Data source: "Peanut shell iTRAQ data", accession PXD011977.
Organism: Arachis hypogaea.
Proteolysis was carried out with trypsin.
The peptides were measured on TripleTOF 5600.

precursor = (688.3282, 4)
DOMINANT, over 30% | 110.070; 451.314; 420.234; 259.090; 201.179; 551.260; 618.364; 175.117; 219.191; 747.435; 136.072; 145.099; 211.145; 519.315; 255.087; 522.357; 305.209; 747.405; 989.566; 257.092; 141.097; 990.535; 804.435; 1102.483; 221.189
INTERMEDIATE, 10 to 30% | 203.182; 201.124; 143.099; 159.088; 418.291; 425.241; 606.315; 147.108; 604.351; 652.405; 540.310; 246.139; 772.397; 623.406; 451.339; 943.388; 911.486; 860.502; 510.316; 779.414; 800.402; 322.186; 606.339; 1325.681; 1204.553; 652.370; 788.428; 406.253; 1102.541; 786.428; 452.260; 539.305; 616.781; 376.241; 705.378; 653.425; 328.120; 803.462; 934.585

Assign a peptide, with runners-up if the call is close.
#1 [iTRAQ8plex]-WDGHWDMFFDEDLETAK[iTRAQ8plex] (confident)

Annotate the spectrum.
110.070 imm H, 451.314 y1, 522.357 y2, 551.260 b6²⁺, 606.315 b2, 616.781 b7²⁺, 623.406 y3, 800.402 b4, 943.388 b12²⁺

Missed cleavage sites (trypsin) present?
Missed cleavages: none.